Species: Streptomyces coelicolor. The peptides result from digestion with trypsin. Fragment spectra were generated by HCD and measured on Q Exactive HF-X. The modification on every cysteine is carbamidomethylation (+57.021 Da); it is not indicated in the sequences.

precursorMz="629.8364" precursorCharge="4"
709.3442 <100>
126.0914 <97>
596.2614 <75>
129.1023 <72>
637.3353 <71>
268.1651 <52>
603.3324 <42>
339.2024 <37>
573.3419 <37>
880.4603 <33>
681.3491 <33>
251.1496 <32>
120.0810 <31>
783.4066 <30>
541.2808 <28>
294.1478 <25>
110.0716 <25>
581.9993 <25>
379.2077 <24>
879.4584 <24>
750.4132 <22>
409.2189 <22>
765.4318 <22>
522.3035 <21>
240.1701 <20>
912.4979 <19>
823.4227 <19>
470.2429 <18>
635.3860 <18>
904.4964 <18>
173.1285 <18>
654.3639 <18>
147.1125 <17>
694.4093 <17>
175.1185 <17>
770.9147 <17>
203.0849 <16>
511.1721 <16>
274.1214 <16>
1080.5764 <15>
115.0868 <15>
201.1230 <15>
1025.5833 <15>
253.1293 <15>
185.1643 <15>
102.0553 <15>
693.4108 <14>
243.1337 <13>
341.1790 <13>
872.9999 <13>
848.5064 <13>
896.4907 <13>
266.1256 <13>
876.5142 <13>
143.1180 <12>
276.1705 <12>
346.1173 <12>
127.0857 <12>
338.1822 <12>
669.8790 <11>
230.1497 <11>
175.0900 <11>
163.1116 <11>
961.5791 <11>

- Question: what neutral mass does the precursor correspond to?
  A neutral mass of 2515.316 Da follows from (m/z − 1.00728) × 4.

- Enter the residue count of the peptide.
  Length: 21 residues.

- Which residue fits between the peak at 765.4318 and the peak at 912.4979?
  Gap: 147.0661 | Match: phenylalanine (F) | Residue mass: 147.0684

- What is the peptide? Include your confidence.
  {"LHQCGLPK[Acetyl]AMALELFKPFVM[Oxidation]K": "firm"}

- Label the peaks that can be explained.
    102.0553 immonium E
  110.0716 immonium H
  120.0810 immonium F
  126.0914 immonium K(ac)-NH3
  129.1023 y1-H2O
  143.1180 immonium K(ac)
  147.1125 y1
  230.1497 y2-CH4SO
  251.1496 b2
  268.1651 internal-GLP
  274.1214 internal-AMA
  294.1478 y2
  339.2024 internal-PK[Acetyl]A
  346.1173 internal-QCG
  379.2077 b3
  470.2429 internal-PK[Acetyl]AM
  541.2808 internal-PK[Acetyl]AMA
  573.3419 y5-CH4SO
  596.2614 b5
  603.3324 y15+++
  637.3353 y5
  654.3639 internal-PK[Acetyl]AMAL
  669.8790 y11++
  681.3491 a6
  709.3442 b6
  765.4318 y6
  770.9147 y13++
  848.5064 y7-CH4SO
  904.4964 y15++
  912.4979 y7
  961.5791 y8-CH4SO
  1025.5833 y8

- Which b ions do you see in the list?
  b2, b3, b5 and b6.

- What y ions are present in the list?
  y1, y2, y5, y6, y7, y8, y11, y13 and y15.